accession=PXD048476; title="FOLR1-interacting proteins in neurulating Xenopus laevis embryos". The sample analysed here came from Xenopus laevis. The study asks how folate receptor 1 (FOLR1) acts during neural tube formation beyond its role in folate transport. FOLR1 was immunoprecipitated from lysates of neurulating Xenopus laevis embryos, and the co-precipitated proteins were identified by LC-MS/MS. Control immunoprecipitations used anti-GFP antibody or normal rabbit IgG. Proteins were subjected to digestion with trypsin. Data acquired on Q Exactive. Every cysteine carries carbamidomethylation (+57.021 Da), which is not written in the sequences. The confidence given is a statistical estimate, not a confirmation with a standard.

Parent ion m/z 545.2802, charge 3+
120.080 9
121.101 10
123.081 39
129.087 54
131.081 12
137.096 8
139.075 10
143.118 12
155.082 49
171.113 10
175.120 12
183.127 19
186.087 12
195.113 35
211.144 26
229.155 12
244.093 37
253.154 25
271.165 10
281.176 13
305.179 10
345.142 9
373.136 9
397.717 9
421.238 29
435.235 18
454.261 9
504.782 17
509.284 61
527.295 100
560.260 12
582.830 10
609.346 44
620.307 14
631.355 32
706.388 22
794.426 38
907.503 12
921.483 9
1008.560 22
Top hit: AGDEPGVTLGQPHLSR, probability 99%
Chemical formula: C69H112N22O24
Matched intensity: 32%
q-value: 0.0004
Peak annotations: y1+ at 175.120, b3+ at 244.093, y5++ at 305.179, a4+ at 345.142, b4+ at 373.136, y7++ at 397.717, internal-PHLS at 435.235, y8++ at 454.261, y9++ at 504.782, y11++ at 582.830, y5+ at 609.346, y12++ at 631.355, y7+ at 794.426, y8+ at 907.503, y9+ at 1008.560